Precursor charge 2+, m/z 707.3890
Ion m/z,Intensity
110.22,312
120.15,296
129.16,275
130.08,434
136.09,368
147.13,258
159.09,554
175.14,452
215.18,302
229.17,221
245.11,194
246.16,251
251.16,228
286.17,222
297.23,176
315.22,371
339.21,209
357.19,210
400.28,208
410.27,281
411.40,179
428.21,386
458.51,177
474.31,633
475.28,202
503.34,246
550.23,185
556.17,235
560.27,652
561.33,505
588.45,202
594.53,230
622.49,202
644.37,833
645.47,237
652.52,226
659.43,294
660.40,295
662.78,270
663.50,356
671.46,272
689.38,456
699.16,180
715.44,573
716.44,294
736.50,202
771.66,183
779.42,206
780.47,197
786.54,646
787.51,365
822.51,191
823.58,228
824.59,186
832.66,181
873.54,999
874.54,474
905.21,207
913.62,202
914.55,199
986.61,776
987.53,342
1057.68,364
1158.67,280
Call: AAITALSAAGLPSDR (near certain)
Theoretical neutral mass: 1412.7623 Da
Explained intensity: 44%
Cleavages seen: 9 of 14
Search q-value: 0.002
Peptide ends: one end was not made by the enzyme
Residues whose order the peaks leave open: A1-I3, G10-L11, P12-D14
Annotated peaks:
  873.54 y9
  644.37 y6
  986.61 y10
  786.54 y8
  474.31 y4
  715.44 y7
  874.54 y9 M+1
  175.14 y1
  428.21 b5
  787.51 y8 M+1
  1057.68 y11
  987.53 y10 M+1
  716.44 y7 M+1
  410.27 b5-18
  1158.67 y12
  671.46 a8
  645.47 y6 M+1
  357.19 b4
  339.21 b4-18
  400.28 a5
  475.28 y4 M+1

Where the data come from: Digestion protease: trypsin. Precursors were fragmented using HCD; instrument: Orbitrap Fusion. Fragments were measured at unit resolution, so match them within 0.5 m/z.